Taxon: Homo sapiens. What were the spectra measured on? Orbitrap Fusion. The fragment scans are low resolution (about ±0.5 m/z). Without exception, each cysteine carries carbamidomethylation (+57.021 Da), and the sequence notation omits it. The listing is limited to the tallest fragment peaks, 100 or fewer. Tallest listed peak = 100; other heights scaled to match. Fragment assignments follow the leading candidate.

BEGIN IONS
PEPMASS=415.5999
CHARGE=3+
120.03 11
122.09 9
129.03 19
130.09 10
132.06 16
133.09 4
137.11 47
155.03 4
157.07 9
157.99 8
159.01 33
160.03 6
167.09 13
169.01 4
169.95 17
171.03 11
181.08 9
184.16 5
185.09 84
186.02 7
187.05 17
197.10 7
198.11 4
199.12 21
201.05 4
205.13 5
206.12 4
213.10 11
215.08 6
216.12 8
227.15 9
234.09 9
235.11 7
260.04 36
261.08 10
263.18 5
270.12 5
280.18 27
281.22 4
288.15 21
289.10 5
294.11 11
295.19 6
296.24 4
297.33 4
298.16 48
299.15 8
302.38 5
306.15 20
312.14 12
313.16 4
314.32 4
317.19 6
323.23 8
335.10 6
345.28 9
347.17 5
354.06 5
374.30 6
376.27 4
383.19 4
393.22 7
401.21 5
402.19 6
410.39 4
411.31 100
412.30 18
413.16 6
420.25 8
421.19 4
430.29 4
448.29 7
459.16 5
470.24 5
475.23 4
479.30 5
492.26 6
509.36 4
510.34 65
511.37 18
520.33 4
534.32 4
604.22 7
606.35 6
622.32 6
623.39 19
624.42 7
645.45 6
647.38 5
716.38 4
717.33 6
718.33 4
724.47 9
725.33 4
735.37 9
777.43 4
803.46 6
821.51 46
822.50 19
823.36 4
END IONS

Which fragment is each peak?
185.09 y1
298.16 y2
411.31 y3
510.34 y4
623.39 y5
724.47 y6
821.51 y7
479.30 y8++
288.15 b2
213.10 b3++
622.32 b5
735.37 b6
167.09 y1-H2O
280.18 y2-H2O
270.12 b2-H2O
260.04 a2
312.14 y5++ or b5++
159.01 Imm-W
412.30 y3 13C
511.37 y4 13C
624.42 y5 13C
725.33 y6 13C
822.50 y7 13C

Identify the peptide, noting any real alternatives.
TWK[Label:13C(6)15N(2)]PTLVILR[Label:13C(6)15N(4)]
Match probability: 99%

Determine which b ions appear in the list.
b2, b3, b5 and b6.